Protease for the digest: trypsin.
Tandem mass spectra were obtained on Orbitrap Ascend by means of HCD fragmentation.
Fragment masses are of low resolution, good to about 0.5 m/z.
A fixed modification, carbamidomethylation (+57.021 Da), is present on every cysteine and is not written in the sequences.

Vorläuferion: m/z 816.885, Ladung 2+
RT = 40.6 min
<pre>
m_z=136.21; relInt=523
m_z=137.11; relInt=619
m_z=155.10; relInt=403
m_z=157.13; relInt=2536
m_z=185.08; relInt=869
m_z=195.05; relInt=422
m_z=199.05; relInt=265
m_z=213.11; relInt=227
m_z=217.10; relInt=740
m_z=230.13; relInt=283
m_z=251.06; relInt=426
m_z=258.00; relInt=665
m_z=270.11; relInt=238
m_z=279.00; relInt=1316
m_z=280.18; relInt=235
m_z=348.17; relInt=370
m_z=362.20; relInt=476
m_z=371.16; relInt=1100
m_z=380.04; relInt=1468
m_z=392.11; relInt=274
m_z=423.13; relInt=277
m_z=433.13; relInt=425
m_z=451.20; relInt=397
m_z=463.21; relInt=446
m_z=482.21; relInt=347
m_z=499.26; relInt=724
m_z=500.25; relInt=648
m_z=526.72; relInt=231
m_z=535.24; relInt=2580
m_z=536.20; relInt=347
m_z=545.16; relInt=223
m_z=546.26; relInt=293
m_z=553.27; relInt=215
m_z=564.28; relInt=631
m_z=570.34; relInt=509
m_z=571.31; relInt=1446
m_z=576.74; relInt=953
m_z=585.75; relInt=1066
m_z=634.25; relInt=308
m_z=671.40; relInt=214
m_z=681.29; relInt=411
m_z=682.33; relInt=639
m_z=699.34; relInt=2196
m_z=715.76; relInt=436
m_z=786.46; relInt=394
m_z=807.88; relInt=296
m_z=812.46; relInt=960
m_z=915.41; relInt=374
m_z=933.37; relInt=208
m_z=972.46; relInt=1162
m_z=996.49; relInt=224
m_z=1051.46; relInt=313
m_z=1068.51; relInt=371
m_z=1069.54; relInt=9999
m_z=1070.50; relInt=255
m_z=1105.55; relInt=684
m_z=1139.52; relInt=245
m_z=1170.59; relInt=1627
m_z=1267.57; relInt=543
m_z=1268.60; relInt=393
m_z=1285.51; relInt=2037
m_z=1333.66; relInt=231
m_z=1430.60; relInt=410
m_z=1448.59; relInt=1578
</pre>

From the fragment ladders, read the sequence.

Precursor m/z 816.885, charge 2+, neutral mass 1631.755 Da.

Series: y; read from: C-terminus; start: water plus a proton (19.018):
y? 155.10: +136.08 = unidentified residues
y? 371.16: +216.06 = a gap that fits D + T, or E + S (order open)
y? 500.25: +129.09 = E
y? 571.31: +71.06 = A
y? 699.34: +128.03 = K/Q
y? 812.46: +113.12 = L/I
y? 972.46: +160.00 = C(+57.02)
y? 1069.54: +97.08 = P
y? 1170.59: +101.05 = T
y? 1285.51: +114.92 = D
y? 1448.59: +163.08 = Y
Taking the last y ion from MH+ leaves 184.17 = a gap that fits A + L/I, or P + S (order open)

b series | from N-terminus | start H+ (1.007):
b2 185.08: +184.07 = a gap that fits A + L/I, or P + S (order open)
b3 348.17: +163.09 = Y
b4 463.21: +115.04 = D
b5 564.28: +101.07 = T

Sequence with mass gaps: [gap 184.07]YDTPCL(K/Q)AE[gap 216.06][gap 136.08]. Read L as L or I.

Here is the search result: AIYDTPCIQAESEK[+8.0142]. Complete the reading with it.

AI accounts for the 184.07 gap (calc. 184.121).
SE accounts for the 216.06 gap (calc. 216.075).
K[+8.0142] accounts for the 136.08 gap (calc. 136.109).
Whole peptide: calculated 1631.759 Da, measured 1631.755.

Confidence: 0.99
Ions assigned: 136.21 -> Y immonium; 137.11 -> y1-18; 155.10 -> y1; 157.13 -> a2; 185.08 -> b2; 348.17 -> b3; 371.16 -> y3; 463.21 -> b4; 482.21 -> y4-18; 500.25 -> y4; 535.24 -> y9^2+; 546.26 -> b5-18; 553.27 -> y5-18; 564.28 -> b5; 571.31 -> y5; 576.74 -> y10-18^2+; 585.75 -> y10^2+; 681.29 -> y6-18; 682.33 -> y6-17; 699.34 -> y6; 807.88 -> prec-18^2+; 812.46 -> y7; 972.46 -> y8; 1051.46 -> y9-18; 1069.54 -> y9; 1070.50 -> y9 isotope; 1105.55 -> a10; 1170.59 -> y10; 1267.57 -> y11-18; 1285.51 -> y11; 1430.60 -> y12-18; 1448.59 -> y12